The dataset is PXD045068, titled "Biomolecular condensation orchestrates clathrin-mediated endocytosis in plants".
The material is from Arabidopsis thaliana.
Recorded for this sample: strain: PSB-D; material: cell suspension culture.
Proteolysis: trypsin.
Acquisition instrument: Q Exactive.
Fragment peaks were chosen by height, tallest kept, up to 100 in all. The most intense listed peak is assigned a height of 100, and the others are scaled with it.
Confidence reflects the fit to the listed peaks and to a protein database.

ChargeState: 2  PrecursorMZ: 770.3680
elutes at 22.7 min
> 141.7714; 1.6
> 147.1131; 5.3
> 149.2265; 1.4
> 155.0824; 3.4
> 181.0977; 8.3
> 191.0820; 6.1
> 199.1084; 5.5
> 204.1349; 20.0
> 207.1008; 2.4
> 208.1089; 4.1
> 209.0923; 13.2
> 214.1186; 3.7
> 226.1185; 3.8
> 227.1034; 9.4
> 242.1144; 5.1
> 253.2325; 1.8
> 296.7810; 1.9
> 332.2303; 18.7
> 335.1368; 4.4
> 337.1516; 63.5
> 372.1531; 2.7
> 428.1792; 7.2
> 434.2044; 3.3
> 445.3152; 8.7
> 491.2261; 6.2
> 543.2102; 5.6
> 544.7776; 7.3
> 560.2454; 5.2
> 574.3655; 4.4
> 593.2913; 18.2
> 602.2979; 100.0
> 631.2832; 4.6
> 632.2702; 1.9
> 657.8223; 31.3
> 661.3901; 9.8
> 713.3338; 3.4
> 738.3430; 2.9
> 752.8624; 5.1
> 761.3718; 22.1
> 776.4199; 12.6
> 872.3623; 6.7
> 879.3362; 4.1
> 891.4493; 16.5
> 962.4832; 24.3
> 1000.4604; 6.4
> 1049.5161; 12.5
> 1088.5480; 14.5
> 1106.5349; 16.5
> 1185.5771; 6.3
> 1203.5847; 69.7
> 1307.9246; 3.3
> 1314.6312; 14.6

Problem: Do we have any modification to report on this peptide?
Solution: Yes, the peptide carries cyclisation to pyroglutamate on the N-terminus.

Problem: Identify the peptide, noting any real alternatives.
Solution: (-17.03)-QPQPGSADDSEIKGK
Estimated confidence: near certain, 99%

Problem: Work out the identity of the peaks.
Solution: 147.1131 y1; 155.0824 int. PG; 181.0977 a2; 191.0820 b2-H2O; 204.1349 y2; 209.0923 b2; 226.1185 int. PQ; 242.1144 int. PGS; 332.2303 y3; 337.1516 b3; 428.1792 int. PGSAD; 434.2044 b4; 445.3152 y4; 491.2261 b5; 543.2102 int. PGSADD; 560.2454 b6-H2O; 593.2913 y12-H2O^2; 602.2979 y12^2; 631.2832 b7-H2O; 632.2702 b7-NH3; 661.3901 y6; 761.3718 parent-H2O^2; 776.4199 y7; 891.4493 y8; 962.4832 y9; 1049.5161 y10; 1106.5349 y11; 1185.5771 y12-H2O; 1203.5847 y12; 1314.6312 y13-NH3

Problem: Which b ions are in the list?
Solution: b2, b3, b4 and b5.

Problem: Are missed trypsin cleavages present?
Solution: The enzyme failed to cut after K13, giving a count of 1.

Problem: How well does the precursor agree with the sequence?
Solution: Error in ppm: +0.1 (calculated m/z 770.3679).

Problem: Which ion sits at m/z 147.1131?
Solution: At m/z 147.1131 the ion is y1, which denotes the last residue (K), charge 1+.